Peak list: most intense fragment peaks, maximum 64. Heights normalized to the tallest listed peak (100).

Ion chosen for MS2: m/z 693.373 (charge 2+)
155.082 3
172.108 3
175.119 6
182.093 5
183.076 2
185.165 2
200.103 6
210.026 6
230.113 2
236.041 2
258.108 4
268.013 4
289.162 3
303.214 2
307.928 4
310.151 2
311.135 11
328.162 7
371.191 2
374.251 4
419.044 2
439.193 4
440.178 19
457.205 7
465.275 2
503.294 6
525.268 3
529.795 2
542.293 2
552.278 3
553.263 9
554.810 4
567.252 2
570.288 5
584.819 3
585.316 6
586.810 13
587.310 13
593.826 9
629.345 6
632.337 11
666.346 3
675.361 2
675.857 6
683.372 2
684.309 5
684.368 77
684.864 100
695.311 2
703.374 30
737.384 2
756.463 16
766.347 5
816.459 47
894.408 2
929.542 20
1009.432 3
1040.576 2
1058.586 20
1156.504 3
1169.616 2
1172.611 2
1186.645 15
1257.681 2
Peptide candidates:
- QAQEILAEEAKR: 0.99
Explained intensity: 82% | Protein match: Small ribosomal subunit protein uS2 (rpsB, Q3ZZC1) | Residues: 75-86 | Observed mass: 1384.731 Da | Stretches of unproven order: none
Marked peaks: 172.108 a2, 175.119 y1, 182.093 b2-H2O, 183.076 b2-NH3, 200.103 b2, 230.113 int. QE-CO, 258.108 int. QE, 303.214 y2, 310.151 b3-H2O, 311.135 b3-NH3, 328.162 b3, 371.191 int. QEI, 374.251 y3, 439.193 b4-H2O, 440.178 b4-NH3, 457.205 b4, 465.275 y8^2, 503.294 y4, 529.795 y9^2, 542.293 a5, 552.278 b5-H2O, 553.263 b5-NH3, 570.288 b5, 584.819 y10-H2O^2, 585.316 y10-NH3^2, 593.826 y10^2, 629.345 y11^2, 632.337 y5, 666.346 b6-NH3, 683.372 b6, 684.368 precursor-H2O^2, 684.864 precursor-NH3^2, 703.374 y6, 737.384 b7-NH3, 816.459 y7, 929.542 y8, 1040.576 y9-H2O, 1058.586 y9, 1169.616 y10-NH3, 1186.645 y10, 1257.681 y11

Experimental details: The sample was sourced from Dehalococcoides mccartyi CBDB1. Conditions of this sample: strain: CBDB1; material: cells; medium: carbonate-buffered synthetic medium with acetate, hydrogen and 1,2,3-trichlorobenzene. Digested with trypsin.